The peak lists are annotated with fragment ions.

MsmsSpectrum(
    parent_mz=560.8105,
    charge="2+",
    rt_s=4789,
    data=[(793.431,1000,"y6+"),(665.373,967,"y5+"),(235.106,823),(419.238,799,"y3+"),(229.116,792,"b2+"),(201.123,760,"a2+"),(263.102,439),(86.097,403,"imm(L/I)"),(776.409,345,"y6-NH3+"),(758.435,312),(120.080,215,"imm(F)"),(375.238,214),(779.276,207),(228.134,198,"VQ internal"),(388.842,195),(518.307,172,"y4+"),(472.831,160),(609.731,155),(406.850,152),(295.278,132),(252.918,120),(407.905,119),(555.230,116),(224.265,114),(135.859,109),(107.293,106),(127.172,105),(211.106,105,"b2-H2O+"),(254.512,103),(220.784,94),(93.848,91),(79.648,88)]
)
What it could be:
#1 DLVQFVPFR: 0.99
Molecular formula: C54H81N13O13
Theoretical neutral mass: 1119.6077 Da
Precursor error: -1.1 ppm
Explained intensity: 59%
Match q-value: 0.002
Measured neutral mass: 1119.606 Da

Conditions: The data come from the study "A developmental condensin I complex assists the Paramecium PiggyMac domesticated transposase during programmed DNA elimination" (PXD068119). The sample was prepared from Paramecium tetraurelia. The digestion used trypsin. Source instrument: timsTOF Pro 2.